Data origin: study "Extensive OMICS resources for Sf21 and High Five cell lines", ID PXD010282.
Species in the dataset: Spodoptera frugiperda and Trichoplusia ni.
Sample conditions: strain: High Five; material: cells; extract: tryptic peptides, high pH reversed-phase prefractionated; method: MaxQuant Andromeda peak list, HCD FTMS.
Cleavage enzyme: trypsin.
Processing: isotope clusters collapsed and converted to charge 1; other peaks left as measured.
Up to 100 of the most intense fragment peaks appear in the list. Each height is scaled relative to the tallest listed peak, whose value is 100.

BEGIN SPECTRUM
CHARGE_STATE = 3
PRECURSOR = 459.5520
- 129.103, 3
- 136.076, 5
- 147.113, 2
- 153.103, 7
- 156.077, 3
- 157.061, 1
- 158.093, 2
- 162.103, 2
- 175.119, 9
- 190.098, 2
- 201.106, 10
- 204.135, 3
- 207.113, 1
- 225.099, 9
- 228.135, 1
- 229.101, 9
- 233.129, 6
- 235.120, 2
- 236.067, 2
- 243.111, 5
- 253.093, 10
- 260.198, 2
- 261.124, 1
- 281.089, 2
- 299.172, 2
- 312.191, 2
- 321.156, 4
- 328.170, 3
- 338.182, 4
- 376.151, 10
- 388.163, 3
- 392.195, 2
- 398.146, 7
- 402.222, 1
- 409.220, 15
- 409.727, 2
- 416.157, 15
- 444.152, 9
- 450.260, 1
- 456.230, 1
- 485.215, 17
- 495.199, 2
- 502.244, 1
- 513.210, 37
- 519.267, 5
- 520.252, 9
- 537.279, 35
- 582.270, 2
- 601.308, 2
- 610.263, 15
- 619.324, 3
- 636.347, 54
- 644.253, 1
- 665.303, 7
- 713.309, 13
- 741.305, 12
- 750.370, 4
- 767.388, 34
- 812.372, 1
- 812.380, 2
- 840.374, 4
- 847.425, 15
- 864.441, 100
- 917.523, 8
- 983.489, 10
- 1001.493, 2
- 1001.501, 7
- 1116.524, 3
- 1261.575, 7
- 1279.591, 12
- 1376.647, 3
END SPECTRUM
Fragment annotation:
ion	m/z
y1	175.119
y2	338.182
y3	409.220
y4	537.279
y5	636.347
y6	767.388
y7	864.441
y8	1001.501
y9	1116.524
y10	1279.591
b2	261.124
b3	376.151
b4	513.210
b5	610.263
b6	741.305
b7	840.374
y1-NH3	158.093
y2-NH3	321.156
y3-NH3	392.195
y4-H2O	519.267
y4-NH3	520.252
y5-NH3	619.324
y10-H2O	1261.575
b2-H2O	243.111
b4-H2O	495.199
a2	233.129
a4	485.215
a5	582.270
a6	713.309
a7	812.380
precursor	1376.647
internal PM-CO	201.106
internal DH-CO	225.099
internal VQ	228.135
internal PM	229.101
internal HP	235.120
internal DH	253.093
internal VQA	299.172
internal PMV	328.170
internal YDH	416.157
internal PMVQ	456.230
imm(Y)	136.076
Interpretation: PYDHPMVQAYR (confidence 0.99)
PTMs: none; Elemental formula: C62H89N17O17S; Intensity explained: 82%; Backbone bonds with an ion: 10 of 10; Precursor neutral mass: 1375.634 Da; Stretches of unproven order: none